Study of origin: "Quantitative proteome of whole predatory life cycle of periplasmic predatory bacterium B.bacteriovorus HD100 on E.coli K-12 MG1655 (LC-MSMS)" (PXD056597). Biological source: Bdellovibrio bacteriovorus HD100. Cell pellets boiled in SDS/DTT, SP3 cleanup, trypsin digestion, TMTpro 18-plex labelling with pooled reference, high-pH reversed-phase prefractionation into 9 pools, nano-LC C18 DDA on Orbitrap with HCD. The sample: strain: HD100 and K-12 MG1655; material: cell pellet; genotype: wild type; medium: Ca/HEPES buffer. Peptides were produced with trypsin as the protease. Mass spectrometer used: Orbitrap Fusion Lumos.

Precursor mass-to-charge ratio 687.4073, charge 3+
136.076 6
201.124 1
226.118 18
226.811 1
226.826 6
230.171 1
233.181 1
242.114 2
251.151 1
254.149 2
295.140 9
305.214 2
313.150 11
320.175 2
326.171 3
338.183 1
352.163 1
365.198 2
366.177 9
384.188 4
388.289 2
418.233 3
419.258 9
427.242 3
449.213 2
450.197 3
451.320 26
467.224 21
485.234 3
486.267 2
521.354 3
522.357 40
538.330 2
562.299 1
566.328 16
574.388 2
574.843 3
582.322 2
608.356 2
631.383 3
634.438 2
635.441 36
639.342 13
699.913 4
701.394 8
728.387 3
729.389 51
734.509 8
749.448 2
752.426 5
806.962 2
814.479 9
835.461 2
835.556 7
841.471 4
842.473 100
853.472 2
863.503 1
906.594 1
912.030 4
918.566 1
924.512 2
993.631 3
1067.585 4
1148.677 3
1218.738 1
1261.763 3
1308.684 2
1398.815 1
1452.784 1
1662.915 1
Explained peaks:
- 136.076: Imm-Y
- 201.124: internal-TV
- 226.118: internal-PQ
- 295.140: internal-PQS-H2O
- 305.214: tag ion
- 313.150: internal-PQS
- 384.188: internal-PQSA
- 419.258: b_1
- 451.320: y_1
- 485.234: internal-PQSAT
- 522.357: y_2
- 538.330: a_2
- 566.328: b_2
- 635.441: y_3
- 701.394: a_3
- 729.389: b_3
- 734.509: y_4
- 814.479: a_4
- 835.556: y_5
- 842.473: b_4
- 906.594: y_6
- 993.631: y_7
- 1067.585: b_6
- 1218.738: y_9
- 1308.684: b_9-H2O
Suggested sequence: [+304.2071]-NFYIPQSATVIAK[+304.2071] [99%]
Molecular formula: C84[13C]14H156N18[15N]4O25
Theoretical neutral mass: 2059.1963 Da
Precursor mass error: +1.8 ppm
Explained intensity: 73%
Cleavages seen: 11 of 12
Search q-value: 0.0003
Source protein: UDP-N-acetylglucosamine--N-acetylmuramyl-(pentapeptide) pyrophosphoryl-undecaprenol N-acetylglucosamine transferase (murG, Q6MIG1)
Organism: Bdellovibrio bacteriovorus
Neutral mass: 2059.200 Da
Residues the ladder does not order: P5-Q6
Further peaks fit a co-eluting peptide: [+304.2071]-NYGITAPIDVHLMVK[+304.2071]PVDR/4 at m/z 687.40, with y_4 486.267, b_2 582.322, b_3 639.342, b_4 752.426, b_5 853.472, y_5 918.566, b_6 924.512, y_7 1148.677, y_8 1261.763, y_9 1398.815